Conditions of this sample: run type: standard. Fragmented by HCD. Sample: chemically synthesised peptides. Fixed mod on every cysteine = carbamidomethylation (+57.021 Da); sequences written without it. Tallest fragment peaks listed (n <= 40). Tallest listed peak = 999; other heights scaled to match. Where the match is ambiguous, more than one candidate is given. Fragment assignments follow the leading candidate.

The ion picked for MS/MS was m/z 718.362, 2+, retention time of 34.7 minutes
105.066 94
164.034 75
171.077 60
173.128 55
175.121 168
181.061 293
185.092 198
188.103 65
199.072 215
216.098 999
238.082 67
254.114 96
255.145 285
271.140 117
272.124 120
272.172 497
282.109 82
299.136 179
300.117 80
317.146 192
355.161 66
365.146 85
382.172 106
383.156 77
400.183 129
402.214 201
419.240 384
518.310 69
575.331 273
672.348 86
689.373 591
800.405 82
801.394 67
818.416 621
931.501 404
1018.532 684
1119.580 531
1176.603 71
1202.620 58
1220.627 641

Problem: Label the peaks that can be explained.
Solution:
175.121 y1+
188.103 a2+
199.072 b2-NH3+
216.098 b2+
255.145 y2-NH3+
271.140 int(NGV)
272.172 y2+
299.136 b3-H2O+
300.117 b3-NH3+
317.146 b3+
400.183 b4-H2O+
402.214 y3-NH3+
419.240 y3+
518.310 y4+
575.331 y5+
672.348 y6-NH3+
689.373 y6+
800.405 y7-H2O+
801.394 y7-NH3+
818.416 y7+
931.501 y8+
1018.532 y9+
1119.580 y10+
1202.620 y11-H2O+
1220.627 y11+

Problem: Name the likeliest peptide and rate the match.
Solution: SQTTSLENGVFPR
Estimated probability: 0.99

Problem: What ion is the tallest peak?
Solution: The ion observed at m/z 216.098 is b2+. It represents the first 2 residues (SQ), charge 1+.

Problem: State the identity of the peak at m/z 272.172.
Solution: At m/z 272.172: y2+, corresponding to the last 2 residues (PR), charge 1+.